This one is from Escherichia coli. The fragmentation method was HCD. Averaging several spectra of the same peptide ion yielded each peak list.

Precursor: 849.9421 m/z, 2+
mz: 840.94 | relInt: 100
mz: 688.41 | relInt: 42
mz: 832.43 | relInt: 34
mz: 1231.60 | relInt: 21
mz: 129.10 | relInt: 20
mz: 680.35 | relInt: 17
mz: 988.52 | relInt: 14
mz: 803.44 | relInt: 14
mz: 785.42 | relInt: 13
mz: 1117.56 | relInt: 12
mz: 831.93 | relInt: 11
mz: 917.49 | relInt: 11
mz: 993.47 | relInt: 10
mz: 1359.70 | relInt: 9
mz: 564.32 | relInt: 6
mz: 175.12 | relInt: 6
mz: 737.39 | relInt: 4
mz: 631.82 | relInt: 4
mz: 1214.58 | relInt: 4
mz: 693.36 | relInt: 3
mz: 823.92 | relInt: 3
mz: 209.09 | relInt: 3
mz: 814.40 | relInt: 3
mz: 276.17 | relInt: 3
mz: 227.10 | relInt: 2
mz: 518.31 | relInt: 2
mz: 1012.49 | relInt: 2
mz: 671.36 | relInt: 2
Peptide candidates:
#1 EPIKNEANN(deam)GLKNTR (confident, 99%)
Formula: C70H119N23O26
Calculated monoisotopic mass: 1697.8697 Da
Intensity explained: 78%
From protein: Peptidyl-prolyl cis-trans isomerase B (ppiB, P23869)
Residues: 66-80
Organism: Escherichia coli
Residues whose order the peaks leave open: G10-L11, K12-N13
Identified fragments:
- y1, 175.12
- b2-H2O, 209.09
- b2, 227.10
- y2, 276.17
- y4, 518.31
- b5-H2O, 564.32
- y12²⁺, 680.35
- y6, 688.41
- b6-H2O, 693.36
- y14²⁺, 785.42
- y7, 803.44
- parent-H2O²⁺, 840.94
- y8, 917.49
- y9, 988.52
- b9-H2O, 993.47
- y10, 1117.56
- y11-NH3, 1214.58
- y11, 1231.60
- y12, 1359.70